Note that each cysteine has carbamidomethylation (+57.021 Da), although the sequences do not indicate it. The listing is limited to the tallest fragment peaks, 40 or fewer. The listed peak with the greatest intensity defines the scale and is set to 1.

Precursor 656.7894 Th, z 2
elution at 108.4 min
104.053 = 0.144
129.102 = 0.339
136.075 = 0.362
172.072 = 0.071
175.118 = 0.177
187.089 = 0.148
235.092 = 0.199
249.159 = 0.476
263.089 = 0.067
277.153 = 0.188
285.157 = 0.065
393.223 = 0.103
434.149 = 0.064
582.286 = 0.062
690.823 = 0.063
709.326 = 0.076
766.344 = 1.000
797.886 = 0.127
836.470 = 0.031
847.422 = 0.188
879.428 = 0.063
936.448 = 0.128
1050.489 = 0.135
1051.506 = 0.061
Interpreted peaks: 175.118: y1 | 393.223: y3 | 709.326: y7 | 766.344: y8 | 879.428: y9 | 936.448: y10 | 1050.489: y11 | 263.089: b2 | 434.149: b4 | 235.092: a2 | 172.072: internal-NG | 285.157: internal-NGI | 104.053: immonium M
Possible peptides: {"MMNGIGGSGDFAR": "99%"}
PTMs: none
Calculated monoisotopic mass: 1311.5700 Da
Precursor mass error: -4.4 ppm
Share of listed intensity explained: 53%
Bonds covered: 7 of 12
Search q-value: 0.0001
From protein: Propionyl-CoA:succinate CoA transferase (scpC, Q88RH5)
Observed mass: 1311.564 Da

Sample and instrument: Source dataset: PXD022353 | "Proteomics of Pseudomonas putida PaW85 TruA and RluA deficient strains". The sample originates from Pseudomonas putida KT2440. Recorded for this sample: strain: PaW85 (KT2440 isogenic); material: whole cells; genotype: wild type; medium: M9 glucose + casamino acids; time: mid-log phase. Cleaved with trypsin. Instrument of acquisition: LTQ Orbitrap XL.